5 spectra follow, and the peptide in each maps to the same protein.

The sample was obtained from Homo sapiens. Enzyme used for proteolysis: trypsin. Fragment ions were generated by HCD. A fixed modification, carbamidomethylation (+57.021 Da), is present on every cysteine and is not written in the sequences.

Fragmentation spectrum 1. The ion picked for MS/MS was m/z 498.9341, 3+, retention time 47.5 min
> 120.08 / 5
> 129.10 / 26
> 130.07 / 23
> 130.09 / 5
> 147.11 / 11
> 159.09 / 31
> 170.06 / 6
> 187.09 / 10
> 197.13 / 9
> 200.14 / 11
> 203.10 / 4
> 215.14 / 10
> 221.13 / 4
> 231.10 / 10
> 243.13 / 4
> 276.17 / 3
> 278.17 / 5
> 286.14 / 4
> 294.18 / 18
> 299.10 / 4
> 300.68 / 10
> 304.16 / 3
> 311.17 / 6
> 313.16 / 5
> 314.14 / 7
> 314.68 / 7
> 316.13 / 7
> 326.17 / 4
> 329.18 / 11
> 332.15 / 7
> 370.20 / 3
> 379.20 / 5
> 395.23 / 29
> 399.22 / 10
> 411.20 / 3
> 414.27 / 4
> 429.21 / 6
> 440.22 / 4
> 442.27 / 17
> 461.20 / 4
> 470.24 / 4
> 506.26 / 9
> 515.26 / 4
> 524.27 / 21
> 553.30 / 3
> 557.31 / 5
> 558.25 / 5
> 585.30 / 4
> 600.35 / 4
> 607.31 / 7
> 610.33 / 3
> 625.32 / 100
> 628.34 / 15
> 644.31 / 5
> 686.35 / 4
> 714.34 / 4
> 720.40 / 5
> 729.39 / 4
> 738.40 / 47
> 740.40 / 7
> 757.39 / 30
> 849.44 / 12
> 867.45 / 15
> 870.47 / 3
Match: AKEIWEITETFK
Confidence in the match: confident
Lower-ranked matches: none
Peak assignments: 147.11 is y1 | 294.18 is y2 | 395.23 is y3 | 524.27 is y4 | 625.32 is y5 | 313.16 is y5++ | 738.40 is y6 | 867.45 is y7 | 200.14 is b2 | 329.18 is b3 | 442.27 is b4 | 628.34 is b5 | 314.68 is b5++ | 757.39 is b6 | 379.20 is b6++ | 870.47 is b7 | 129.10 is y1-H2O | 130.09 is y1-NH3 | 276.17 is y2-H2O | 506.26 is y4-H2O | 607.31 is y5-H2O | 304.16 is y5-H2O++ | 720.40 is y6-H2O | 849.44 is y7-H2O | 311.17 is b3-H2O | 610.33 is b5-H2O | 414.27 is a4 | 600.35 is a5 | 729.39 is a6 | 197.13 is int. IT-H2O | 203.10 is int. TE-CO | 215.14 is int. IT | 231.10 is int. TE | 243.13 is int. EI | 314.14 is int. TET-H2O | 316.13 is int. WE | 332.15 is int. TET | 411.20 is int. EIW-H2O | 429.21 is int. EIW | 557.31 is int. KEIW | 120.08 is Imm-F | 159.09 is Imm-W

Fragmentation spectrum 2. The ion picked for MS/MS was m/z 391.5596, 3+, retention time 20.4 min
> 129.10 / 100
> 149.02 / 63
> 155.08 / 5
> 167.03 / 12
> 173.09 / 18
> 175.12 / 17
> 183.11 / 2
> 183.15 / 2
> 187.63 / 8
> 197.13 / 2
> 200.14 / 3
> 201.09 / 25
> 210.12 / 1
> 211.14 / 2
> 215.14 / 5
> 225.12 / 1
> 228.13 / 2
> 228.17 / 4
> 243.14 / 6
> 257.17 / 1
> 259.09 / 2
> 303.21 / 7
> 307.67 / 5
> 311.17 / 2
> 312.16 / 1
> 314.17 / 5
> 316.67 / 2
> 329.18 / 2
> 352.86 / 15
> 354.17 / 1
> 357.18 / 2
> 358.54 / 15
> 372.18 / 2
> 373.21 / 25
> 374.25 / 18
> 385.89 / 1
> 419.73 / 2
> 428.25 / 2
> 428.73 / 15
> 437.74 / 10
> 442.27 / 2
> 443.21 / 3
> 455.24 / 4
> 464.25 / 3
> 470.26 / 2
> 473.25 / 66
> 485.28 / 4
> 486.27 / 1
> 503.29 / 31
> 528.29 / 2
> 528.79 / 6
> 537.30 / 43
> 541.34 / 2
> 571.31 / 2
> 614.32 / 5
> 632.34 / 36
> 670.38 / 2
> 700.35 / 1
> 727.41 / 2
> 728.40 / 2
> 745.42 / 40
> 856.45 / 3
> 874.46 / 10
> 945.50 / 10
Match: VKAELEEAKR
Confidence in the match: confident
Lower-ranked matches: none
Peak assignments: 175.12 is y1 | 303.21 is y2 | 374.25 is y3 | 187.63 is y3++ | 503.29 is y4 | 632.34 is y5 | 316.67 is y5++ | 745.42 is y6 | 373.21 is y6++ | 874.46 is y7 | 437.74 is y7++ | 945.50 is y8 | 473.25 is y8++ | 537.30 is y9++ | 358.54 is y9+++ | 228.17 is b2 | 428.25 is b4 | 541.34 is b5 | 670.38 is b6 | 485.28 is y4-H2O | 243.14 is y4-H2O++ | 614.32 is y5-H2O | 307.67 is y5-H2O++ | 727.41 is y6-H2O | 728.40 is y6-NH3 | 856.45 is y7-H2O | 428.73 is y7-H2O++ | 464.25 is y8-H2O++ | 528.29 is y9-H2O++ | 528.79 is y9-NH3++ | 211.14 is b2-NH3 | 385.89 is p-NH3+++ | 173.09 is int. AE-CO | 200.14 is int. KA | 201.09 is int. AE | 259.09 is int. EE | 311.17 is int. KAE-H2O | 314.17 is int. AEL | 329.18 is int. KAE | 354.17 is int. ELE-H2O | 372.18 is int. ELE | 442.27 is int. KAEL | 443.21 is int. AELE

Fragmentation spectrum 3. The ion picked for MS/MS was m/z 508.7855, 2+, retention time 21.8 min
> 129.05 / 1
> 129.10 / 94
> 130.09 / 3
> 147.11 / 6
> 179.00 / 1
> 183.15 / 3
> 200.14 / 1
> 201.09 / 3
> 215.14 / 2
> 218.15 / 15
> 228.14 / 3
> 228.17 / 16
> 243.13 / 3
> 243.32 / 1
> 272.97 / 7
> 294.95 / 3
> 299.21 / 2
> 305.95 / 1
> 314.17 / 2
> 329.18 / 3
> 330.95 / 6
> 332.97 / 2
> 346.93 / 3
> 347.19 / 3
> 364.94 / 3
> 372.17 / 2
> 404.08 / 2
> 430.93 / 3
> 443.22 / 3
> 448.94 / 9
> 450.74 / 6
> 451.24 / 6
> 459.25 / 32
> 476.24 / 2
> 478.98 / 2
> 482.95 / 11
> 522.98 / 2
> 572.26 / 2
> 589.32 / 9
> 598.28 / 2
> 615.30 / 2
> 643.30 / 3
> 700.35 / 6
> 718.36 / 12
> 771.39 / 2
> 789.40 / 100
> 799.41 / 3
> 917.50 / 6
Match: VKAELEEAK
Confidence in the match: confident
Lower-ranked matches: none
Peak assignments: 147.11 is y1 | 218.15 is y2 | 347.19 is y3 | 476.24 is y4 | 589.32 is y5 | 718.36 is y6 | 789.40 is y7 | 917.50 is y8 | 459.25 is y8++ | 228.17 is b2 | 299.21 is b3 | 129.10 is y1-H2O | 130.09 is y1-NH3 | 200.14 is y2-H2O | 329.18 is y3-H2O | 700.35 is y6-H2O | 771.39 is y7-H2O | 450.74 is y8-NH3++ | 201.09 is int. AE | 215.14 is int. EL-CO | 243.13 is int. EL | 314.17 is int. AEL | 372.17 is int. ELE | 443.22 is int. AELE | 451.24 is y8-NH3++ M+1

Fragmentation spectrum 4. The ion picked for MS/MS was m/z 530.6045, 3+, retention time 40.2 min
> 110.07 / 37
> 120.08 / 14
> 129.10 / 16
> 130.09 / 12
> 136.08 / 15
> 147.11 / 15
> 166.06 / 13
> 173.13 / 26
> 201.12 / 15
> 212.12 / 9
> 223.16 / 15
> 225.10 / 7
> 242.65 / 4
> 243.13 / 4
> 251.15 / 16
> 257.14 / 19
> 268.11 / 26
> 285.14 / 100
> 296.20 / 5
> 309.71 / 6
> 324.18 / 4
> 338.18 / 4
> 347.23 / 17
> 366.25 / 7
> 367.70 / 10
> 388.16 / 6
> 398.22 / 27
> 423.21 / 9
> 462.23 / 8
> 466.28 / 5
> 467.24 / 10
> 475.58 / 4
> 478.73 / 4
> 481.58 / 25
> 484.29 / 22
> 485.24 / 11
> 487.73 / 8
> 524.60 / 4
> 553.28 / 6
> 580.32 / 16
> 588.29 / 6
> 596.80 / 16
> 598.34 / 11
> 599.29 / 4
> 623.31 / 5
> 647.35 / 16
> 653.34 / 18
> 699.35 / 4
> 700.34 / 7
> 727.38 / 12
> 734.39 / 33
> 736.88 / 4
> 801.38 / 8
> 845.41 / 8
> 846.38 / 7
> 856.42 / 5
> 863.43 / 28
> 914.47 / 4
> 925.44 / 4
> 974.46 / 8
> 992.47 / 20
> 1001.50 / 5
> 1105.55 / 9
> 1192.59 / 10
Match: FHISLQ(+0.98)ESYHSLK
Confidence in the match: confident
Lower-ranked matches: none
Peak assignments: 147.11 is y1 | 347.23 is y3 | 484.29 is y4 | 242.65 is y4++ | 647.35 is y5 | 324.18 is y5++ | 734.39 is y6 | 367.70 is y6++ | 863.43 is y7 | 992.47 is y8 | 1105.55 is y9 | 553.28 is y9++ | 1192.59 is y10 | 596.80 is y10++ | 653.34 is y11++ | 481.58 is y12+++ | 285.14 is b2 | 398.22 is b3 | 598.34 is b5 | 727.38 is b6 | 856.42 is b7 | 129.10 is y1-H2O | 130.09 is y1-NH3 | 845.41 is y7-H2O | 423.21 is y7-H2O++ | 974.46 is y8-H2O | 487.73 is y8-H2O++ | 467.24 is b4-H2O | 580.32 is b5-H2O | 925.44 is b8-H2O | 257.14 is a2 | 524.60 is p-H2O+++ | 173.13 is int. IS-CO | 201.12 is int. IS | 223.16 is int. HI-CO | 225.10 is int. HS | 243.13 is int. LQ(+0.98) | 251.15 is int. HI | 338.18 is int. HIS | 388.16 is int. SYH | 110.07 is Imm-H | 120.08 is Imm-F | 136.08 is Imm-Y

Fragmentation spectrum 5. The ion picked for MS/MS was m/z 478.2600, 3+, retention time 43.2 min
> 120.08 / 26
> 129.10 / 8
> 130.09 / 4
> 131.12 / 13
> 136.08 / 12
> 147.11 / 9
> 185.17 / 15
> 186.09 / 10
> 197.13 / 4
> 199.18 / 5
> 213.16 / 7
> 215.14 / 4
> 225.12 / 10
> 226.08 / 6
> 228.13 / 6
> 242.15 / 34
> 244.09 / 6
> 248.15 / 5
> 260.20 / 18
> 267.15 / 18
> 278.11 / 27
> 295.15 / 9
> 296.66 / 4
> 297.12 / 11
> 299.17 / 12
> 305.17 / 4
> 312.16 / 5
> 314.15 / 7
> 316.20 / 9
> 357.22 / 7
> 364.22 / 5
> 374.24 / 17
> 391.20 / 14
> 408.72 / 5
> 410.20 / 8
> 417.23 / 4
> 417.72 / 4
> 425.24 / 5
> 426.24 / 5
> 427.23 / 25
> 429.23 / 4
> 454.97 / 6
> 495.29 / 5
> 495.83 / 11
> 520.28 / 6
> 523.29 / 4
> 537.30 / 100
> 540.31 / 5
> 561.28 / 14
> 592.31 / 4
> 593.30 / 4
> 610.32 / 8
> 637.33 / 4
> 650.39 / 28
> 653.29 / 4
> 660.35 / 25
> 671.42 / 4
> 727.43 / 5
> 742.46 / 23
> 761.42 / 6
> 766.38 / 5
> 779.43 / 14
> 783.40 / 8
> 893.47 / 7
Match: LQGQLNEIYNLK
Confidence in the match: fairly confident
Lower-ranked matches: none
Peak assignments: 147.11 is y1 | 260.20 is y2 | 374.24 is y3 | 537.30 is y4 | 650.39 is y5 | 779.43 is y6 | 893.47 is y7 | 660.35 is y11++ | 242.15 is b2 | 299.17 is b3 | 427.23 is b4 | 540.31 is b5 | 783.40 is b7 | 129.10 is y1-H2O | 130.09 is y1-NH3 | 357.22 is y3-NH3 | 520.28 is y4-NH3 | 761.42 is y6-H2O | 225.12 is b2-NH3 | 410.20 is b4-NH3 | 523.29 is b5-NH3 | 637.33 is b6-NH3 | 766.38 is b7-NH3 | 186.09 is int. QG | 226.08 is int. NE-H2O | 228.13 is int. LN | 244.09 is int. NE | 278.11 is int. YN | 314.15 is int. QGQ | 391.20 is int. IYN | 136.08 is Imm-Y

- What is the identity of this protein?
  Testis-specific protein TEX28 (TEX28, O15482).

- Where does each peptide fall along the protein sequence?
  VKAELEEAK (205-213), VKAELEEAKR (205-214), FHISLQESYHSLK (215-227), LQGQLNEIYNLK (259-270), AKEIWEITETFK (288-299).

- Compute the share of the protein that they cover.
  Coverage 11% (47/410 residues).